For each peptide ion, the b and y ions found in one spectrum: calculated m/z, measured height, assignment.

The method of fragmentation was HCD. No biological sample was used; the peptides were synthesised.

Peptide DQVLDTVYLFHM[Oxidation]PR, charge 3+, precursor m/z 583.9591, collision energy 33
175.12	4	y1
244.09	100	b2
272.17	15	y2
278.64	3	y4^2+
343.16	16	b3
352.17	3	y5^2+
408.71	4	y6^2+
419.21	11	y3
490.24	16	y7^2+
539.78	6	y8^2+
556.27	22	y4
590.30	13	y9^2+
647.82	20	y10^2+
703.33	31	y5
704.36	29	y11^2+
753.89	12	y12^2+
816.42	21	y6
979.48	30	y7
1078.55	5	y8
1179.60	2	y9
1294.62	3	y10

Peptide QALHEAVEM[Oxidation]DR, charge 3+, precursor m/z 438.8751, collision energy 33
175.12	72	y1
200.10	4	b2
219.09	2	y3^2+
283.62	3	y4^2+
290.15	46	y2
290.15	46	b5^2+
313.19	2	b3
333.15	5	y5^2+
437.18	47	y3
450.25	4	b4
501.72	21	y8^2+
558.26	4	y9^2+
566.22	100	y4
579.29	3	b5
593.78	3	y10^2+
650.33	6	b6
665.29	33	y5
736.33	26	y6
865.37	17	y7

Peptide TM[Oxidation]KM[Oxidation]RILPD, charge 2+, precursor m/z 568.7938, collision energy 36
231.10	100	y2
249.09	6	b2
340.66	8	b5^2+
344.18	6	y3
397.21	6	b6^2+
444.75	4	y7^2+
453.75	4	b7^2+
502.27	1	b8^2+
613.37	4	y5
680.32	3	b5
760.40	5	y6
793.41	4	b6
888.50	11	y7
906.49	13	b7

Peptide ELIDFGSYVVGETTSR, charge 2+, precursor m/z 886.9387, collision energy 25
175.12	1	y1
243.13	44	b2
262.15	5	y2
356.22	10	b3
363.20	6	y3
464.25	19	y4
471.24	16	b4
593.29	8	y5
618.31	12	b5
650.31	77	y6
651.82	4	y12^2+
675.33	6	b6
749.38	59	y7
762.37	7	b7
765.88	14	y14^2+
822.42	1	y15^2+
848.45	46	y8
925.43	9	b8
1011.51	34	y9
1024.50	12	b9
1098.54	31	y10
1123.57	10	b10
1155.56	100	y11
1302.63	35	y12
1309.63	1	b12
1417.66	59	y13
1530.74	12	y14

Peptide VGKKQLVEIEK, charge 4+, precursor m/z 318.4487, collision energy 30
147.11	100	y1
157.10	33	b2
271.18	7	b5^2+
276.16	74	y2
285.19	4	b3
327.72	18	b6^2+
377.25	19	b7^2+
389.24	36	y3
518.28	13	y4
541.35	16	b5
654.43	67	b6

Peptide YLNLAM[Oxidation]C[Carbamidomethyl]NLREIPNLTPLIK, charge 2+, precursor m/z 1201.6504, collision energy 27
147.11	4	y1
260.20	9	y2
391.20	7	b3
470.33	100	y4
571.38	17	y5
684.47	5	y6
754.37	3	b12^2+
859.92	5	b14^2+
895.56	40	y8
916.46	7	b15^2+
966.99	12	b16^2+
1015.51	5	b17^2+
1063.58	10	y18^2+
1072.06	10	b18^2+
1109.51	3	b9
1120.12	3	y19^2+
1128.60	9	b19^2+
1265.61	4	b10
1394.66	5	b11
1507.74	46	b12
1831.92	7	b15
1932.97	32	b16